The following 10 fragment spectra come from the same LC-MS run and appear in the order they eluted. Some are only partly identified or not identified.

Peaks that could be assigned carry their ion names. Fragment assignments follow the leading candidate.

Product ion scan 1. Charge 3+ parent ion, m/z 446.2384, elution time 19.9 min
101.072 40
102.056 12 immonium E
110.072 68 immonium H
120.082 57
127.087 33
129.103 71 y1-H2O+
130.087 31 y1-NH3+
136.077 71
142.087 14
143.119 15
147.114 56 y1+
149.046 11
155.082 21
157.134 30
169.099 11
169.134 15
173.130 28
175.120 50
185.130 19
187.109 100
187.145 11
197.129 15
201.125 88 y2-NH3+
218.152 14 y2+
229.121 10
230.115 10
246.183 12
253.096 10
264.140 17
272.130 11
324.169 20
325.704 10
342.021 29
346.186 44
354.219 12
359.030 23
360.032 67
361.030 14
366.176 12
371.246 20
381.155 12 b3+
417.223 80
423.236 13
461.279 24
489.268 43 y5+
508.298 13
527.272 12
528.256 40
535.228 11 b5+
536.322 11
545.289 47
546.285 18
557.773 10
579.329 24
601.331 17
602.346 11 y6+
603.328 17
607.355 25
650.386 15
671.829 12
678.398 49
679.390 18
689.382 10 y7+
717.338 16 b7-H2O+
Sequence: GEH[+57.0215]PGLSIGDVAK
Match confidence: 0.40
Alternatives: [+57.0215]-GEHPGLSIGDVAK [0.25]; GE[+57.0215]HPGLSIGDVAK [0.05]

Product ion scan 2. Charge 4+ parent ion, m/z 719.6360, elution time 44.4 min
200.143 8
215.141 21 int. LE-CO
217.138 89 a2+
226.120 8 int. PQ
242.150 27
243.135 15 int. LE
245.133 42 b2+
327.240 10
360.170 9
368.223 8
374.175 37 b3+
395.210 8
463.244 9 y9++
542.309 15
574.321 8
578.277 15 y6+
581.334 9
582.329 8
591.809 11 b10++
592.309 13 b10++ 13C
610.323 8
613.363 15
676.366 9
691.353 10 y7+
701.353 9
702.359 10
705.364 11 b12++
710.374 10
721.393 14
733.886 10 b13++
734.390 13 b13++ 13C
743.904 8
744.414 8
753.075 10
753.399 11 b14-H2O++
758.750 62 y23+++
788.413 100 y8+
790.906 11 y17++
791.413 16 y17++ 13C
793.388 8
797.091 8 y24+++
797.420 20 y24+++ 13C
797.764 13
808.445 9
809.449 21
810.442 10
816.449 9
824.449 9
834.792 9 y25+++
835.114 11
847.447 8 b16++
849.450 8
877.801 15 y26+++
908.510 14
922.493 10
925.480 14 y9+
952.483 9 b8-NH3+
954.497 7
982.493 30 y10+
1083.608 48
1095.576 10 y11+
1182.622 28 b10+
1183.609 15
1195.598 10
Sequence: MLEIDPQK[+14.0157]VNINGGAVSLGHPIGMSGAR
Match confidence: 0.65
Alternatives: MLEID[+14.0157]PQKVNINGGAVSLGHPIGMSGAR [0.15]

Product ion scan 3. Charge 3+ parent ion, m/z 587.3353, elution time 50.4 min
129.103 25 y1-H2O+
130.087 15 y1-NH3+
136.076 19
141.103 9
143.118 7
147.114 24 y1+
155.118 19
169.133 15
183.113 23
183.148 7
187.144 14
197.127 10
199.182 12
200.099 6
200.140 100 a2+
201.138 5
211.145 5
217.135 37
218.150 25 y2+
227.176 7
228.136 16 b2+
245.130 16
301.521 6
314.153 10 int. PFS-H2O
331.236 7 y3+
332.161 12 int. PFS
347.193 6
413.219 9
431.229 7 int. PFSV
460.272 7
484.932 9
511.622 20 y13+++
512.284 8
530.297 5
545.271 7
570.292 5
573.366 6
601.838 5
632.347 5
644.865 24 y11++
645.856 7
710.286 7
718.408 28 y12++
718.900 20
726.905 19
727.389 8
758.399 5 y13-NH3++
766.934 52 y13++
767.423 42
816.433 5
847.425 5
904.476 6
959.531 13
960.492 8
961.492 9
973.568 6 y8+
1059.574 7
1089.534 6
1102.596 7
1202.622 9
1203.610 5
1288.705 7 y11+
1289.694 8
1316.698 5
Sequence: NLPFSVENK[+14.0157]WSLLAK
Match confidence: 0.60
Alternatives: NLPFSVE[+14.0157]NKWSLLAK [0.20]

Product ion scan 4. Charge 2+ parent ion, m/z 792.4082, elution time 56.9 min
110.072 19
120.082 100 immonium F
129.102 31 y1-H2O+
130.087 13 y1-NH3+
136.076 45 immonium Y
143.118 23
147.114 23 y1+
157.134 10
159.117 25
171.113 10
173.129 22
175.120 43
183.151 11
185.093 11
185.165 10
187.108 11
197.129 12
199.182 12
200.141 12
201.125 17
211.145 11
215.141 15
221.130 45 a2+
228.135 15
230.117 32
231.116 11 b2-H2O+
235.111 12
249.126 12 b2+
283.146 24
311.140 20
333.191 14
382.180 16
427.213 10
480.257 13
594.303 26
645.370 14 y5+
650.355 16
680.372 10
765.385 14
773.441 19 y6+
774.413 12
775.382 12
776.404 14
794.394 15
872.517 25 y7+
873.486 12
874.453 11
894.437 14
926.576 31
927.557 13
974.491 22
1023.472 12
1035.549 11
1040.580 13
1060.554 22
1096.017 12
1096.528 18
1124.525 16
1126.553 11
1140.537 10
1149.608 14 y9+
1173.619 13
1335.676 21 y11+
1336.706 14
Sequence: TFGENYVQELLE[+14.0157]K
Match confidence: 0.45
Alternatives: TFGENYVQE[+14.0157]LLEK [0.45]

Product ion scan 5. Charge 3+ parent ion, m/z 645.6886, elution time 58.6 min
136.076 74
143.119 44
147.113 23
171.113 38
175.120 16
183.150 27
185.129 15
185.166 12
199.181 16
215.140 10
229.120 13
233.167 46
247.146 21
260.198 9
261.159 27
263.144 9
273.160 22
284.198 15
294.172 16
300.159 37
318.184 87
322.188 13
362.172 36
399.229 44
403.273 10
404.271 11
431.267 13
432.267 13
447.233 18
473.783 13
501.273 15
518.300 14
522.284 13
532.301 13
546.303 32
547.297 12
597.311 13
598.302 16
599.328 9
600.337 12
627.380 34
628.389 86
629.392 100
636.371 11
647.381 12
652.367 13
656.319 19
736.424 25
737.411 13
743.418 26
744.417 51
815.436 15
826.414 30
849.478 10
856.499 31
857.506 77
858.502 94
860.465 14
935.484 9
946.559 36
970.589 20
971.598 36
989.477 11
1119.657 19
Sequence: unknown

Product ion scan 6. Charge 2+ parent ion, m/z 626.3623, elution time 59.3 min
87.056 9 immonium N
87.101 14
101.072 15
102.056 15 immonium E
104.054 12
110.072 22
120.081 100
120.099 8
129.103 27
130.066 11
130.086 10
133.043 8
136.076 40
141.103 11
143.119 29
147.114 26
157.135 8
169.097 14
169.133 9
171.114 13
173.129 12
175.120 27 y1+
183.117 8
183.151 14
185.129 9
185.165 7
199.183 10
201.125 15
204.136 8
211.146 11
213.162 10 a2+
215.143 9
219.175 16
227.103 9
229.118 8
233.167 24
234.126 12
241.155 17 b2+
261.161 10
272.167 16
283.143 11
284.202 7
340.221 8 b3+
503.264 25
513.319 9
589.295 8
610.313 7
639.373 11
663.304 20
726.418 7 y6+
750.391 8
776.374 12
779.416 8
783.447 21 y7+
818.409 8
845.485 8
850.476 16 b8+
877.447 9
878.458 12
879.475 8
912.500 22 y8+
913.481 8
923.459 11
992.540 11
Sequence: [+27.9949]-VLVEGPLNNLR
Match confidence: 0.35

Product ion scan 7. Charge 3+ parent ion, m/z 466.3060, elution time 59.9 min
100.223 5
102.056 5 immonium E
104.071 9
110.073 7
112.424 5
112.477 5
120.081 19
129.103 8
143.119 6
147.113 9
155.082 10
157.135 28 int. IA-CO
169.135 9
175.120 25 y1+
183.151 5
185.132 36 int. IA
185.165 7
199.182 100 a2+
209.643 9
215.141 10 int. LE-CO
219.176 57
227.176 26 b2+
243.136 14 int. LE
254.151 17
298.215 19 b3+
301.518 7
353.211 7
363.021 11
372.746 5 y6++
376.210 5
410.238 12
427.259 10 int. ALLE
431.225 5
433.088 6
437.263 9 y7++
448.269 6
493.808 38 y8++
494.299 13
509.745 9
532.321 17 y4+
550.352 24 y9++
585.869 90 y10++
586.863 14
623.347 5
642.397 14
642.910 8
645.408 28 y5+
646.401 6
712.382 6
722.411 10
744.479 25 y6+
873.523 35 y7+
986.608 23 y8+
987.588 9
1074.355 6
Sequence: LIALLEVLSQK[+14.0157]R
Match confidence: 0.85
Modifications: methylation on K11 | Molecular formula: C64H117N17O17 | Intensity explained: 62% | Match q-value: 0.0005 | Stretches of unproven order: S9-K11

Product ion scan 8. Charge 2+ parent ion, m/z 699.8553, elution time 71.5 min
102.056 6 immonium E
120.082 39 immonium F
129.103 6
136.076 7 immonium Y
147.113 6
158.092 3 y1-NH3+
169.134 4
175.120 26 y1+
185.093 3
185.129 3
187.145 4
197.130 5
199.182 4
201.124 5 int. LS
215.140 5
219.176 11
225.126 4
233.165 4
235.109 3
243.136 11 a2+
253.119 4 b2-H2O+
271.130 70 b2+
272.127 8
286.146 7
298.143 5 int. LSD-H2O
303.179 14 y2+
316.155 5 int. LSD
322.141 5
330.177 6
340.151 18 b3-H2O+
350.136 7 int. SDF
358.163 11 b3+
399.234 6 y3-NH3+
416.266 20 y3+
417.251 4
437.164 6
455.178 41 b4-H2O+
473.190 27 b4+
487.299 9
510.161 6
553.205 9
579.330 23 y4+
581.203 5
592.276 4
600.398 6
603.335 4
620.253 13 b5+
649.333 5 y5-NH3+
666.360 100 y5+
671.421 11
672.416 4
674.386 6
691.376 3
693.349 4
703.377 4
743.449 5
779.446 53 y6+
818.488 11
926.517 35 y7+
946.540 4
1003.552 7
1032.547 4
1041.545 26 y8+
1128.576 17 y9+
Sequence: [+27.9949]-ELSDFISYLQR
Match confidence: 0.90
Modifications: formylation on the N-terminus | Molecular formula: C63H95N15O21 | Intensity explained: 75% | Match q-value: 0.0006 | Stretches of unproven order: E1-L2

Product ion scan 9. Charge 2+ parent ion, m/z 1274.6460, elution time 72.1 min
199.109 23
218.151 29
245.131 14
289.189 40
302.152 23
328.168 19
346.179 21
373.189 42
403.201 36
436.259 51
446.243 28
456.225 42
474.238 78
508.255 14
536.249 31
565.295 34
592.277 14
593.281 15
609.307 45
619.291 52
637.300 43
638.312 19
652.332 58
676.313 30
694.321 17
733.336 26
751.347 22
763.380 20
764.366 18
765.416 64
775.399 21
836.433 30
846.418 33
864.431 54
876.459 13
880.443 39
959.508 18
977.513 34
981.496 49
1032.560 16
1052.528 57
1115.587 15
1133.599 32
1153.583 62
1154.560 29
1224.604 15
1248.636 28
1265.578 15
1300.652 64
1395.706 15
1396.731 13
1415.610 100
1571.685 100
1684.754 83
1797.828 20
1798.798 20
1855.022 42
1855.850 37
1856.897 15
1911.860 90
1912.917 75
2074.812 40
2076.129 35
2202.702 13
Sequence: no confident match

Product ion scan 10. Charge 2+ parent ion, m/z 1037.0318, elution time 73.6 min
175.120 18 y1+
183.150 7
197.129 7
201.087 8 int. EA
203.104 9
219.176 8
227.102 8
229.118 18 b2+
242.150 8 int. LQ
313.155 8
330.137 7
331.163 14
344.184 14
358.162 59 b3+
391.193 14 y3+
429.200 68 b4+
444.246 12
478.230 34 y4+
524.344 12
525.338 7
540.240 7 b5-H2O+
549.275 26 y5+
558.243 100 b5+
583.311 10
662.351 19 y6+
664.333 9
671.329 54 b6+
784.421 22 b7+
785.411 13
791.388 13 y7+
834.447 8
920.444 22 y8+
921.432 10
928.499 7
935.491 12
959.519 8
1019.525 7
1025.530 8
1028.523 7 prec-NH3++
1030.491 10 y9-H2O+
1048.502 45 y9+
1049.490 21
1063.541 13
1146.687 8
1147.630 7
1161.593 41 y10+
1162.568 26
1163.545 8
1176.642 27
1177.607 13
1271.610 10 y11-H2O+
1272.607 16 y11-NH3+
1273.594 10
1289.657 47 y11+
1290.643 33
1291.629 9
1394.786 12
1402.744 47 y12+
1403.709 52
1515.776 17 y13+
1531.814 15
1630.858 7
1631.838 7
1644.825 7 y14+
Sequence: [+27.9949]-SLEAEILQLQEELASSER
Match confidence: 0.90
Modifications: formylation on the N-terminus | Molecular formula: C87H145N23O35 | Intensity explained: 61% | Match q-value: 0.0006 | Stretches of unproven order: S1-L2, S16-E17

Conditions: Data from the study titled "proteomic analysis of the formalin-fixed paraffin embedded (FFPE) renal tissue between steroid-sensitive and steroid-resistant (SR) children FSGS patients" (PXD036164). Organism: Homo sapiens. The sample: material: kidney biopsy, formalin-fixed paraffin-embedded; clinical group: focal segmental glomerulosclerosis (children). Digestion enzyme: trypsin. The mass spectrometer used was Q Exactive HF, with HCD as the fragmentation method.